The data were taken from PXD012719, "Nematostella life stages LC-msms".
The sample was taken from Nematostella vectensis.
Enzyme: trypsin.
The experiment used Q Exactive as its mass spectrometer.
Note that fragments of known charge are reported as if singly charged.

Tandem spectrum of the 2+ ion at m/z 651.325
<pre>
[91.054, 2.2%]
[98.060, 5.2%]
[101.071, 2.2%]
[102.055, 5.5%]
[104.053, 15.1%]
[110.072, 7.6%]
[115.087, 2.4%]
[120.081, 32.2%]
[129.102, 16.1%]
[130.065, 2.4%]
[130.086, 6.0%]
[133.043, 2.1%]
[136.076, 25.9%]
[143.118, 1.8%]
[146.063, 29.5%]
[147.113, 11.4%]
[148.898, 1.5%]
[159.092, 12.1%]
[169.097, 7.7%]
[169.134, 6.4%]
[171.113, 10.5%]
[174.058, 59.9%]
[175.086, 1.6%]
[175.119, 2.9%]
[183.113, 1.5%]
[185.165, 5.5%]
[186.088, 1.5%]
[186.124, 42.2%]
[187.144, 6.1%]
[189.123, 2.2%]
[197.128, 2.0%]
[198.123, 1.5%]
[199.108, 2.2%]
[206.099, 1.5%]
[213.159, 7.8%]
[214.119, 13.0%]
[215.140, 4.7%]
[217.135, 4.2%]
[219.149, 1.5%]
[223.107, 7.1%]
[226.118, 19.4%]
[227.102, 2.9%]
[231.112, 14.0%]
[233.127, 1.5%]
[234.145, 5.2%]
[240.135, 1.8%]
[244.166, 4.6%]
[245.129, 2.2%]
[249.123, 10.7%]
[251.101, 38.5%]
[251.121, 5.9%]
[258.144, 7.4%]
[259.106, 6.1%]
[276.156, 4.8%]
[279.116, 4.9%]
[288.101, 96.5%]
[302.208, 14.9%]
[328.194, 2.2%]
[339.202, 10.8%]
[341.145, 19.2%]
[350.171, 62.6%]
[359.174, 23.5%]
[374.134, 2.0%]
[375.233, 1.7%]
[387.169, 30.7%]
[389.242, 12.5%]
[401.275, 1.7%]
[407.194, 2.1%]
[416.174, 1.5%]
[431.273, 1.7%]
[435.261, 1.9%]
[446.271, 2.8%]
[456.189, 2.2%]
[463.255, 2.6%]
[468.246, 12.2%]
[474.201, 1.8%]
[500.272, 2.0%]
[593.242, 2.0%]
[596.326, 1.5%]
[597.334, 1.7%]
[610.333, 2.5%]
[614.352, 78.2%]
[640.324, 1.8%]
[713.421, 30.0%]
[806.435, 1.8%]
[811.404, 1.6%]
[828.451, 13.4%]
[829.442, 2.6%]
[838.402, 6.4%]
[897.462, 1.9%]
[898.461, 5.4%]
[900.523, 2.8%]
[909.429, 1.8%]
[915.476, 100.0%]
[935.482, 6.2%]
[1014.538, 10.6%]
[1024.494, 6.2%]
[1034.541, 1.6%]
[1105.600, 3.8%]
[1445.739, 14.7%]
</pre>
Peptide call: (+42.01)-MNVSDVPQLEK
Confidence in the match: very high
PTMs: acetylation on the N-terminus | Elemental formula: C55H92N14O20S | Intensity explained: 61% | Bonds covered: 9 of 10 | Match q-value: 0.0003 | Precursor neutral mass: 1300.635 Da | Order taken from the database: P7-Q8
Assigned peaks: 915.476 = y8, 288.101 = b2, 614.352 = y5, 174.058 = b1, 186.124 = internal-NV-CO, 387.169 = b3, 713.421 = y6, 146.063 = a1, 359.174 = a3, 226.118 = internal-PQ, 129.102 = y1-H2O, 104.053 = Imm-M, 828.451 = y7, 214.119 = internal-NV, 389.242 = y3, 468.246 = internal-PQLE, 147.113 = y1, 339.202 = internal-PQL, 1014.538 = y9, 258.144 = y2-H2O, 169.134 = internal-VP-CO, 130.086 = y1-NH3, 102.055 = Imm-E, 898.461 = y8-NH3, 276.156 = y2, 456.189 = b4-H2O, 101.071 = Imm-Q, 500.272 = y4-NH3, 197.128 = internal-VP, 897.462 = y8-H2O, 474.201 = b4, 597.334 = y5-NH3, 198.123 = internal-PQ-CO